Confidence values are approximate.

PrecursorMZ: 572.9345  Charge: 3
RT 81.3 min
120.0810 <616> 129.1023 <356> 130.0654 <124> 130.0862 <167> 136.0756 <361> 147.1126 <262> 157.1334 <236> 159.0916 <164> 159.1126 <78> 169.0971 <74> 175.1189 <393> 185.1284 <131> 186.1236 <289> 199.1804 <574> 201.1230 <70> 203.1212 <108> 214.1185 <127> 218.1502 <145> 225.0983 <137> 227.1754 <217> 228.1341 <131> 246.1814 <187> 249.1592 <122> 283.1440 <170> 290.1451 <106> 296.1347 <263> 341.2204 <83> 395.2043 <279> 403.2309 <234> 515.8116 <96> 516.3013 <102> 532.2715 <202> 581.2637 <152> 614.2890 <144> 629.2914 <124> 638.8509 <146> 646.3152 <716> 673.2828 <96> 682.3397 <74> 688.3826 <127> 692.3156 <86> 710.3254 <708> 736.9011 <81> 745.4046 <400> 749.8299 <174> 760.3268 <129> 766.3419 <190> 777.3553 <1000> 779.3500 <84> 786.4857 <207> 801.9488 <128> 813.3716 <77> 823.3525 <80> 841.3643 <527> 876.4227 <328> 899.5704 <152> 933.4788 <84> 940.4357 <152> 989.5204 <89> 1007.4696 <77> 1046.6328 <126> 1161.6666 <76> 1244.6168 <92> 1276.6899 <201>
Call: SHAVWEMVMNELDR, confident, 99%
PTMs: none
Monoisotopic mass: 1715.7760 Da
Error: +3.3 ppm
Share of listed intensity explained: 43%
Backbone bonds with an ion: 11 of 13
From protein: Chitin-binding type-2 domain-containing protein (100120933, A0A7M7QHH9)
Organism: Nasonia vitripennis
Measured neutral mass: 1715.782 Da
Order not fixed by the main ion series: S1-H2, W5-E6
Explained peaks:
159.0916 imm(W)
175.1189 y1
225.0983 b2
290.1451 y2
296.1347 b3
395.2043 b4
403.2309 y3
532.2715 y4
629.2914 y5-NH3
646.3152 y5
692.3156 b6-H2O
710.3254 b6
760.3268 y6-NH3
777.3553 y6
813.3716 a7
823.3525 b7-H2O
841.3643 b7
876.4227 y7
940.4357 b8
1007.4696 y8
Another precursor seems to contribute: ILNVDDFLALRAEVK, charge 3, m/z 572.66; its peaks: y1 147.1126, b2 227.1754, y2 246.1814, b3 341.2204, y7 786.4857, y8 899.5704, y9 1046.6328, y10 1161.6666, y11 1276.6899

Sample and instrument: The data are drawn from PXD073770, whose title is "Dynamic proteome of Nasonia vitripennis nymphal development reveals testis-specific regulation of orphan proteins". The material is from Nasonia vitripennis. The proteins were cleaved with trypsin. Instrument for these spectra: Q Exactive HF.